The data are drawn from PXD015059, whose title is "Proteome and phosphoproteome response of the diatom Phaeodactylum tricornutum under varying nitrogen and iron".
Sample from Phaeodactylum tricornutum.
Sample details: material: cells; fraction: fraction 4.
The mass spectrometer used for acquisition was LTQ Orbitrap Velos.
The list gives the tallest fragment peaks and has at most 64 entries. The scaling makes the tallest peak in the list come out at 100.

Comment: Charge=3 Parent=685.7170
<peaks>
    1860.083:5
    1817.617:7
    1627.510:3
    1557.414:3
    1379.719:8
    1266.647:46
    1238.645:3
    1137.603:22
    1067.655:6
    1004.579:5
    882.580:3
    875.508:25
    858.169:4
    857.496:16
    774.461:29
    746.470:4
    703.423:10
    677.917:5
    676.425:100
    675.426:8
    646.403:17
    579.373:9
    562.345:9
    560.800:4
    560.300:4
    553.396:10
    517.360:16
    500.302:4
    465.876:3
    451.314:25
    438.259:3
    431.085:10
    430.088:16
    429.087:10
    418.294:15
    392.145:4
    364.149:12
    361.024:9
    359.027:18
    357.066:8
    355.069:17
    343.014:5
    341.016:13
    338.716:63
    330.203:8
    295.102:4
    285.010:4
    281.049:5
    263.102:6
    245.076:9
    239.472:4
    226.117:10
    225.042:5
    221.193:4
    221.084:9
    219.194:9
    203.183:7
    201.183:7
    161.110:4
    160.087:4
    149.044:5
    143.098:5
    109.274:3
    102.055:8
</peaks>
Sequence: [iTRAQ8plex]-LVEGATFDELPQK[iTRAQ8plex] 0.99
Explained intensity: 65%
Stretches of unproven order: F7-D8
Explained peaks:
immonium E	102.055
int PQ	226.117
int DE	245.076
int FD	263.102
y(3)-NH3^2	330.203
y(3)^2	338.716
int TFD	364.149
int FDE	392.145
b(1)	418.294
y(1)	451.314
b(2)	517.360
y(2)-NH3	562.345
y(2)	579.373
b(3)	646.403
a(4)	675.426
y(3)	676.425
b(4)	703.423
a(5)	746.470
b(5)	774.461
b(6)-H2O	857.496
b(6)	875.508
b(8)	1137.603
a(9)	1238.645
b(9)	1266.647
b(10)	1379.719